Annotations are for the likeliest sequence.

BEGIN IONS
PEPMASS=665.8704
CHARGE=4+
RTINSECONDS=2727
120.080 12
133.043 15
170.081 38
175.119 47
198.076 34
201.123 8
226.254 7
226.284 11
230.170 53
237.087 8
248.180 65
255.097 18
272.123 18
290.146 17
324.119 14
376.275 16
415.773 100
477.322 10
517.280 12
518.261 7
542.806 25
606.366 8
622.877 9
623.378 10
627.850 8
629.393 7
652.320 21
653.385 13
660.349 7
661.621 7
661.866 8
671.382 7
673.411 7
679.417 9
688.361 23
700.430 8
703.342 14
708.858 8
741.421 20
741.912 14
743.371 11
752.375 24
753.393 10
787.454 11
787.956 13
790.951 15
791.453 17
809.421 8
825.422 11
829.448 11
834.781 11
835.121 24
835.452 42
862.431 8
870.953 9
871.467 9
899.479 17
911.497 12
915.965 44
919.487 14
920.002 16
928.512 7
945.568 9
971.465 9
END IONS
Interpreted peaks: y1 +R 175.119; y5²⁺ 415.773; y6 +D 945.568; y9²⁺ +SIV 622.877; y10²⁺ +I 679.417; y12²⁺ +SE 787.454; y15³⁺ +REV 653.385; b3 +(tmt)-TGE 517.280; b5 +AD 703.342; b10²⁺ 652.320; b11²⁺ +I 708.858; b12²⁺ +S 752.375; b15²⁺ +IVD 915.965; b19³⁺ 829.448; y3-NH3 629.393; y4-NH3 700.430; b7-NH3 971.465; b12-H2O²⁺ 743.371; prec-NH3⁴⁺ 661.621; cleaved tag 230.170; y9²⁺ 13C 623.378; prec-NH3⁴⁺ 13C 661.866; y12²⁺ 13C 787.956
Ranked matches:
1. (tmt)-TGEADREVSEISIVDIANK(tmt)R (prob. 90%)
Chemical formula: C107[13C]8H196N30[15N]2O39
Calculated monoisotopic mass: 2659.4547 Da
Mass error: -0.8 ppm
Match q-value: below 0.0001
Protein match: Golgin subfamily B member 1 (GOLGB1, Q14789)

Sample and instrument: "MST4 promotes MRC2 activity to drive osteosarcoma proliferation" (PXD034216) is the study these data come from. Organism(s): Homo sapiens. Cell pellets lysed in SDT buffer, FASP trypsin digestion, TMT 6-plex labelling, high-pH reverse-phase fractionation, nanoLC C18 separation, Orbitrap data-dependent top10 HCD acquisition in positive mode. Conditions of this sample: strain: SaOS-2; material: osteosarcoma cells; tmt mix: MST4 overexpression and empty vector control, three replicates each. Enzyme used for proteolysis: trypsin. Setup: Orbitrap Fusion, HCD.